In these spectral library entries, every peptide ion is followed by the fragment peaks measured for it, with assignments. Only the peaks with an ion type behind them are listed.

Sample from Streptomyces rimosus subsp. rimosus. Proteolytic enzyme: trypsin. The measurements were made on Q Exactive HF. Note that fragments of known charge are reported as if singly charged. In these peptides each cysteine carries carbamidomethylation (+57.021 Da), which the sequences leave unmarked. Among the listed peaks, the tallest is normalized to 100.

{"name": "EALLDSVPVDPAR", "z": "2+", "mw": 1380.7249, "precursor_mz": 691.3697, "peak_list": [[102.056, 2, "a1+"], [169.097, 2, "internal PA"], [173.093, 9, "a2+"], [175.120, 9, "y1+"], [183.077, 6, "b2-H2O+"], [185.129, 3, "internal AL"], [199.181, 4, "internal LL-CO"], [201.088, 41, "b2+"], [227.176, 4, "internal LL"], [229.118, 3, "internal LD"], [296.162, 8, "b3-H2O+"], [312.157, 2, "internal PVD"], [314.172, 25, "b3+"], [326.182, 5, "y3-NH3+"], [342.203, 6, "internal LLD"], [343.210, 88, "y3+"], [368.217, 3, "y7-H2O++"], [399.263, 1, "a4+"], [409.246, 4, "b4-H2O+"], [413.241, 2, "internal ALLD"], [427.258, 2, "b4+"], [441.208, 2, "y4-NH3+"], [458.236, 3, "y4+"], [524.272, 2, "b5-H2O+"], [611.306, 3, "b6-H2O+"], [637.333, 4, "y6-NH3+"], [654.359, 100, "y6+"], [753.427, 10, "y7+"], [840.459, 28, "y8+"], [937.474, 2, "y9-H2O+"], [955.486, 44, "y9+"], [1068.572, 23, "y10+"], [1181.662, 2, "y11+"]]}
Estimated confidence: 0.99

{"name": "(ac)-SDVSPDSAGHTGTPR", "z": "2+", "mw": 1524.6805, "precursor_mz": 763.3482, "peak_list": [[110.072, 3, "imm(H)"], [158.092, 2, "y1-NH3+"], [175.120, 7, "y1+"], [185.092, 2, "internal SP"], [187.108, 8, "internal VS"], [213.088, 4, "internal PD"], [215.103, 1, "internal DV"], [227.067, 12, "b2-H2O+"], [245.078, 5, "b2+"], [255.146, 1, "y2-NH3+"], [272.172, 8, "y2+"], [282.109, 2, "internal SPD-H2O"], [300.121, 3, "internal SPD"], [302.136, 4, "internal DVS"], [316.152, 17, "a3+"], [344.147, 24, "b3+"], [373.217, 1, "y3+"], [413.169, 4, "b4-H2O+"], [430.243, 5, "y4+"], [431.179, 15, "b4+"], [433.218, 1, "y9-H2O++"], [499.738, 2, "y10++"], [531.294, 7, "y5+"], [565.242, 1, "internal PDSAGH"], [632.305, 2, "y13-H2O++"], [668.349, 4, "y6+"], [707.355, 1, "y7-H2O+"], [725.371, 14, "y7+"], [754.346, 3, "p-H2O++"], [796.408, 6, "y8+"], [883.441, 25, "y9+"], [998.469, 7, "y10+"], [1077.508, 7, "y11-H2O+"], [1095.521, 100, "y11+"], [1164.540, 6, "y12-H2O+"], [1182.554, 52, "y12+"]]}
Estimated confidence: 0.99

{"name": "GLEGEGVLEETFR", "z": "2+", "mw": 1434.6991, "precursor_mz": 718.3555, "peak_list": [[102.056, 31, "imm(E)"], [120.081, 46, "imm(F)"], [129.103, 28, "internal GV-CO"], [143.118, 79, "a2+"], [157.098, 12, "internal GV"], [159.076, 10, "internal EG-CO"], [171.113, 57, "b2+"], [175.120, 41, "y1+"], [187.072, 24, "internal EG"], [215.140, 13, "internal LE-CO"], [243.134, 12, "internal LE"], [244.094, 9, "internal GEG"], [249.124, 19, "internal TF"], [286.138, 10, "internal EGV"], [300.154, 12, "b3+"], [423.235, 16, "y3+"], [552.280, 28, "y4+"], [681.321, 38, "y5+"], [794.406, 100, "y6+"], [893.475, 24, "y7+"], [950.496, 91, "y8+"], [1079.539, 21, "y9+"], [1136.562, 74, "y10+"], [1265.607, 26, "y11+"]]}
Estimated confidence: 0.99

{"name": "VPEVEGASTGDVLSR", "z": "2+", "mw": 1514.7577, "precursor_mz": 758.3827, "peak_list": [[169.134, 20, "a2+"], [175.120, 17, "y1+"], [197.129, 24, "b2+"], [199.108, 16, "internal PE-CO"], [201.124, 12, "internal LS"], [227.103, 55, "internal PE"], [229.118, 9, "internal EV"], [286.139, 11, "internal VEG"], [298.175, 7, "a3+"], [326.171, 80, "b3+"], [375.235, 8, "y3+"], [397.246, 13, "a4+"], [425.242, 13, "b4+"], [455.213, 21, "internal PEVE"], [474.304, 25, "y4+"], [554.282, 14, "b5+"], [583.273, 7, "internal PEVEGA"], [646.357, 13, "y6+"], [747.403, 17, "y7+"], [834.432, 46, "y8+"], [905.469, 24, "y9+"], [962.490, 96, "y10+"], [1073.526, 7, "y11-H2O+"], [1091.532, 100, "y11+"], [1190.600, 59, "y12+"], [1319.645, 36, "y13+"], [1398.684, 11, "y14-H2O+"], [1416.696, 69, "y14+"], [1515.767, 94, "p+"]]}
Estimated confidence: 0.99